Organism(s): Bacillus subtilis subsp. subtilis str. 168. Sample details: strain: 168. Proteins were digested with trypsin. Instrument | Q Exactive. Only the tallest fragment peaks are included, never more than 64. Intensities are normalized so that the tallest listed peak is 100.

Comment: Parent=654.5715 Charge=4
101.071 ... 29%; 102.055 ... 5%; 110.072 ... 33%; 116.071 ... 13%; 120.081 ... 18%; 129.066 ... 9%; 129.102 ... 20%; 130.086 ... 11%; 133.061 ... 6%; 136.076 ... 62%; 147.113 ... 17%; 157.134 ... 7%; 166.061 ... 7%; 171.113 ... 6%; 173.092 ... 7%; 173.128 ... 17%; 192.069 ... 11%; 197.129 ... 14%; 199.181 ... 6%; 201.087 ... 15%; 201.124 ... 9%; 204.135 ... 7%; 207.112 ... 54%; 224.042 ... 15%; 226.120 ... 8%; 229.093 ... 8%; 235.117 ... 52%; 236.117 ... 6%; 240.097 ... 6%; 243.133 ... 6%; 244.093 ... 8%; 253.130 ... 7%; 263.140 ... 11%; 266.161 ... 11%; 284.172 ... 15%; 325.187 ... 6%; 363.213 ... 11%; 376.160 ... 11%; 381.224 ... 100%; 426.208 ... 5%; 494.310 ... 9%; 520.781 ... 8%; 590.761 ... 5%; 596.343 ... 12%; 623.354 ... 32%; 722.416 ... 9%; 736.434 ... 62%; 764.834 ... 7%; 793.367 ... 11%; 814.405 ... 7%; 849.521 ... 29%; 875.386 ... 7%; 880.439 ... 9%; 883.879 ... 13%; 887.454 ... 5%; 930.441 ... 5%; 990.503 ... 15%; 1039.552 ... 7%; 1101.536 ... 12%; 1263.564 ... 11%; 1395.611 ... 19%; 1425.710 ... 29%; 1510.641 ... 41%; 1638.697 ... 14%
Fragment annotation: -
Possible sequences: not identified
Neutral mass: 2614.257 Da